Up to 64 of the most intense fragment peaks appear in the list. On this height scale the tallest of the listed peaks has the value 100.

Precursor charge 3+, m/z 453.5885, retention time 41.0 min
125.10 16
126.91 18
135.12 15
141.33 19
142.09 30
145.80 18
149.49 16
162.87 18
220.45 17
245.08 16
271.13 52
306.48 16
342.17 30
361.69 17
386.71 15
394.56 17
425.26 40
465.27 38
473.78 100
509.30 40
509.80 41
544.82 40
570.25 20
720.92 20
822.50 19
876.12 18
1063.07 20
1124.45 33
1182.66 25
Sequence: (ac)-VEAAPPGPGPLRR (0.90)
Formula: C60H99N19O17
Bonds covered: 5 of 12
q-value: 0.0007
Fragment ions:
125.10 16 unknown
126.91 18 unknown
135.12 15 unknown
141.33 19 unknown
142.09 30 b1+
145.80 18 unknown
149.49 16 unknown
162.87 18 unknown
220.45 17 unknown
245.08 16 unknown
271.13 52 b2+
306.48 16 unknown
342.17 30 b3+
361.69 17 unknown
386.71 15 unknown
394.56 17 unknown
425.26 40 y8++
465.27 38 y9-NH3++
473.78 100 y9++
509.30 40 y10++
509.80 41 y10++ M+1
544.82 40 y11++
570.25 20 unknown
720.92 20 unknown
822.50 19 unknown
876.12 18 unknown
1063.07 20 unknown
1124.45 33 unknown
1182.66 25 unknown

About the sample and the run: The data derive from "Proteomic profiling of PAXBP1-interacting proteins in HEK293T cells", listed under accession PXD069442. The sample material stems from Homo sapiens. The study maps the protein interaction network of the spliceosome assembly factor PAXBP1 in HEK293T cells to understand how it mediates spliceosome assembly and alternative splicing. Sample conditions: strain: HEK293T; material: cells; extract: in-gel tryptic digest of gel slices. Peptides were generated by digestion with trypsin. Tandem mass spectra were obtained on Orbitrap Fusion by means of HCD fragmentation.